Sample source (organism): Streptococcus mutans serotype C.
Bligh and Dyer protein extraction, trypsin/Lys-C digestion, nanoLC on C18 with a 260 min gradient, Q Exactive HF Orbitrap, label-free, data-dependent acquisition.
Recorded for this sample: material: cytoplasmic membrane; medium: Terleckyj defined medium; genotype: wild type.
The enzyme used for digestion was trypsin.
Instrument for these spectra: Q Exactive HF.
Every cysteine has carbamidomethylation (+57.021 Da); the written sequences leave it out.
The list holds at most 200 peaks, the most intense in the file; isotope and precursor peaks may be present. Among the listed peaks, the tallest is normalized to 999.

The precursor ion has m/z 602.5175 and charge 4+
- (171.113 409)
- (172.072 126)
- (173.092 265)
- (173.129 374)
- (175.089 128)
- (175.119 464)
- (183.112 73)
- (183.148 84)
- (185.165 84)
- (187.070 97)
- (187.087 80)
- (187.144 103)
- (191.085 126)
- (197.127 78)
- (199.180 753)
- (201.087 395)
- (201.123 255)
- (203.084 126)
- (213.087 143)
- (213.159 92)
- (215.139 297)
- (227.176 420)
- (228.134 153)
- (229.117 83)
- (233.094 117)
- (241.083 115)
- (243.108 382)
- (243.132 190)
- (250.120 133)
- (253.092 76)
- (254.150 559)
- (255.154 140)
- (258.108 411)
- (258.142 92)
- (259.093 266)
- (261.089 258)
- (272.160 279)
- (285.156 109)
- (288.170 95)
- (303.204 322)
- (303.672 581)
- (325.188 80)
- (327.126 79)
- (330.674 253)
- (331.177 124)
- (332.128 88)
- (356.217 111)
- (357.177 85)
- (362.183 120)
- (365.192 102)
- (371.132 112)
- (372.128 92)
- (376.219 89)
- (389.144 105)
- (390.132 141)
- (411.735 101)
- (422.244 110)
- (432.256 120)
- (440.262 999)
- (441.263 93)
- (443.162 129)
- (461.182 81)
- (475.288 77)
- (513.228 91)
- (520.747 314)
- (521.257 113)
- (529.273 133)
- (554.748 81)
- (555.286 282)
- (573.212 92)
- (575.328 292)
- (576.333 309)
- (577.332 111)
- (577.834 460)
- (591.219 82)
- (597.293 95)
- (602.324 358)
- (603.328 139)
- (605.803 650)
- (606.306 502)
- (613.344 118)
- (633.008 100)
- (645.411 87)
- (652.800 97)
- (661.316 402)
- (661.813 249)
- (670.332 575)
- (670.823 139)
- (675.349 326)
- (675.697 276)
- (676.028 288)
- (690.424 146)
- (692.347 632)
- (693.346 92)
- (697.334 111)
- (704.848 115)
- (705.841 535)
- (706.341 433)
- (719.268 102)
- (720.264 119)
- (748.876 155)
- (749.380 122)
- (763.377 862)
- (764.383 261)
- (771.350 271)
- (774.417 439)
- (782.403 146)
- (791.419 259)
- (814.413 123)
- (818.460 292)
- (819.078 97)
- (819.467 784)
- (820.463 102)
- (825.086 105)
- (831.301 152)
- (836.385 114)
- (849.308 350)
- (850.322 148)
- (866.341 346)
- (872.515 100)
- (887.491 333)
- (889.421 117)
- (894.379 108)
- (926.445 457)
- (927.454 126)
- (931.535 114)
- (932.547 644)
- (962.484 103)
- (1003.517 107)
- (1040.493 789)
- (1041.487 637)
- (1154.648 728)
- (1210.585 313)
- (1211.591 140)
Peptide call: AGNFSMEEMAEGINYAHDHGVK (prob. 0.99)
PTMs: none
Chemical formula: C102H151N29O35S2
Calculated mass: 2406.0369 Da
Precursor error: +1.7 ppm
Bonds covered: 12 of 21
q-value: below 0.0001
Source protein: Collagenase (Q6DUC7)
Residues: 44-65
Neutral mass: 2406.041 Da
Stretches of unproven order: A1-N3, F4-E8, G12-I13, G20-K22
Identified fragments: 440.262 y4, 763.377 y7, 1040.493 y9, 605.803 y11²⁺, 692.347 y6, 670.332 y12²⁺, 705.841 y13²⁺, 606.306 y11²⁺ isotope, 926.445 y8, 706.341 y13²⁺ isotope, 258.108 internal AEG, 661.316 y12-H2O²⁺, 243.108 b3, 849.308 b8-NH3, 866.341 b8, 303.204 y3, 520.747 y9²⁺, 1210.585 y11, 555.286 y5, 771.350 y14²⁺, 764.383 y7 isotope, 661.813 y12-H2O²⁺ isotope, 390.132 internal MEE, 1211.591 y11 isotope, 927.454 y8 isotope, 720.264 b7-NH3, 697.334 y13-NH3²⁺, 285.156 internal GIN, 719.268 b7-H2O, 597.293 y11-NH3²⁺, 441.263 y4 isotope, 693.346 y6 isotope, 332.128 internal EMA, 591.219 b6-NH3